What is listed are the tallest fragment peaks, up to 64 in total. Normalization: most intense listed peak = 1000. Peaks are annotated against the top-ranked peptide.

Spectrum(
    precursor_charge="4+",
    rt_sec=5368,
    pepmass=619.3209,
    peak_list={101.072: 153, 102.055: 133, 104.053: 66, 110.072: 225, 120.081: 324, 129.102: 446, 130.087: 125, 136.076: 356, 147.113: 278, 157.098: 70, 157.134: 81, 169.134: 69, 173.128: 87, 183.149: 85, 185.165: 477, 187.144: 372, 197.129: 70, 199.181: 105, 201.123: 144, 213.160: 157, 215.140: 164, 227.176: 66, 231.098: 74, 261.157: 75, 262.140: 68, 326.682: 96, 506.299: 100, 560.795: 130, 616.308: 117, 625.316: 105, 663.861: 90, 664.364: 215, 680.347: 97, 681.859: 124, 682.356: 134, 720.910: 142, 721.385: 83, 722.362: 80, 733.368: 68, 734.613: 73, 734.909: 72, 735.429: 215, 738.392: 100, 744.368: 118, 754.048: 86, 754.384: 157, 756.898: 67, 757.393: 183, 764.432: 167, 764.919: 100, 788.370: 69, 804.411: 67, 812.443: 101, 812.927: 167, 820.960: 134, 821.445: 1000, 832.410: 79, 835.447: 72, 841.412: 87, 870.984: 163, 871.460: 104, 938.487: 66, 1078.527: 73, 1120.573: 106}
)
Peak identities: y1 at 147.113, y2 at 262.140, y6 at 722.362, y7 at 835.447, y10 at 1120.573, y10^2 at 560.795, y11^2 at 625.316, y12^2 at 681.859, y13^2 at 738.392, b2 at 231.098, y1-H2O at 129.102, y1-NH3 at 130.087, y11-H2O^2 at 616.308, y14-H2O^2 at 764.919, Q immonium at 101.072, E immonium at 102.055, H immonium at 110.072, y12^2 M+1 at 682.356
Interpretation: TEEGVNLGQALLEN(+0.98)GIIHHVSDK
How sure: probable, 85%
PTMs: deamidation on N14
Elemental formula: C106H172N30O38
Theoretical neutral mass: 2473.2449 Da
Precursor mass error: +3.9 ppm
Cleavages seen: 9 of 22
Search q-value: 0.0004
Protein match: Phosphatidylinositol 3,4,5-trisphosphate-dependent Rac exchanger 1 protein (Prex1, Q69ZK0)
Neutral mass: 2473.254 Da
Residues the ladder does not order: T1-E2, E3-A10, N14-I16, H18-S21

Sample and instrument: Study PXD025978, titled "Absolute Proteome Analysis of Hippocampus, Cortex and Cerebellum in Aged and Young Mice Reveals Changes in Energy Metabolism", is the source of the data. Taxonomy: Mus musculus. The proteins had been digested by trypsin. Peptides were fragmented with HCD and the spectra were recorded on Q Exactive HF.